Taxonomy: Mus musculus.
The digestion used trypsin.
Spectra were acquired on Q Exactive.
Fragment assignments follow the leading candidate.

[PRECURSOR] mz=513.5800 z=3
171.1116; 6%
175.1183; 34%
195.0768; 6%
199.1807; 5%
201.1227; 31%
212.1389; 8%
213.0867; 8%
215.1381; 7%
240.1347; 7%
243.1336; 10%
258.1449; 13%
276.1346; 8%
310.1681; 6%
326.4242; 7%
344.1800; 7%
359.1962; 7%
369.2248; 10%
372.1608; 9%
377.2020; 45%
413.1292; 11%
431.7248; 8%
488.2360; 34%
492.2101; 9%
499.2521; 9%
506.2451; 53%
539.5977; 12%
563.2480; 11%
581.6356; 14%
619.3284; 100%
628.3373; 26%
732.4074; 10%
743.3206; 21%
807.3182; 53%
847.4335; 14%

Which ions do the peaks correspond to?
377.2020,y3
506.2451,y4
619.3284,y5
310.1681,y5²⁺
732.4074,y6
847.4335,y7
276.1346,b2
492.2101,b4
563.2480,b5
807.3182,b7
258.1449,y2-H2O
359.1962,y3-H2O
488.2360,y4-H2O
212.1389,b2-CH4SO
499.2521,b5-CH4SO
743.3206,b7-CH4SO
215.1381,internal-LE-CO
243.1336,internal-LE
344.1800,internal-LET

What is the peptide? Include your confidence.
M[Oxidation]KSEAEDILETEK [near certain]

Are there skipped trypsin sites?
1 skipped, after K2.